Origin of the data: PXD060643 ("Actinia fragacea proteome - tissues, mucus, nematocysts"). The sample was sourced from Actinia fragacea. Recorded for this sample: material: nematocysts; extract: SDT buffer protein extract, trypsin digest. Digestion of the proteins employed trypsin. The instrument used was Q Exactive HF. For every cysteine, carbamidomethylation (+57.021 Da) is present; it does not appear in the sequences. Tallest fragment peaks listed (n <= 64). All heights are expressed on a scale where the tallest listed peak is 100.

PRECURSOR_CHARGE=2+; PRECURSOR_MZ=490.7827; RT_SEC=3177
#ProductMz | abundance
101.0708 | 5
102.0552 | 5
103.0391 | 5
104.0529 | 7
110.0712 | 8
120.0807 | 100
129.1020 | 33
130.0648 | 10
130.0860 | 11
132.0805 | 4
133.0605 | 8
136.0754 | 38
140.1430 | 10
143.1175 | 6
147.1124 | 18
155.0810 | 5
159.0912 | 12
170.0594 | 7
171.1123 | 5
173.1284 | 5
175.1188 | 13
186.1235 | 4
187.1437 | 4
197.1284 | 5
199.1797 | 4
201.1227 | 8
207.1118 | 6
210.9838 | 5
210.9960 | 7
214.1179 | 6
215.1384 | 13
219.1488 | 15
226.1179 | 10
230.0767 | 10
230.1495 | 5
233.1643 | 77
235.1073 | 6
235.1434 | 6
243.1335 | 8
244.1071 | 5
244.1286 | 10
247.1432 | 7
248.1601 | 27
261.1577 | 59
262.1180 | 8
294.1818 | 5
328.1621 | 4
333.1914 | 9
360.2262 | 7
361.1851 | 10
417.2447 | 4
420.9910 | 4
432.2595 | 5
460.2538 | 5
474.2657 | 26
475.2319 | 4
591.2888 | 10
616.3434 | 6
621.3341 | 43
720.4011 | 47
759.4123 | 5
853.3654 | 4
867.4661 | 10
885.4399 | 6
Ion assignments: 147.1124: y1, 417.2447: y4, 474.2657: y5, 867.4661: y8, 261.1577: b2, 360.2262: b3, 621.3341: b6, 720.4011: b7, 129.1020: y1-H2O, 130.0860: y1-NH3, 244.1286: y2-NH3, 233.1643: a2, 186.1235: int(VN-CO), 214.1179: int(VN), 219.1488: int(FV-CO), 247.1432: int(FV), 262.1180: int(FGG), 328.1621: int(GGVN), 361.1851: int(VFGG), 120.0807: imm. F
Top hit: LFVFGGVNK (confidence 0.99)
Mods: none
Molecular formula: C48H73N11O11
Error: +1.8 ppm
Cleavages seen: 8 of 8
Source protein: Kelch-like protein diablo (LOC116305317, A0A6P8IZ42)
Position in protein: 517-525
Measured neutral mass: 979.551 Da
Order taken from the database: none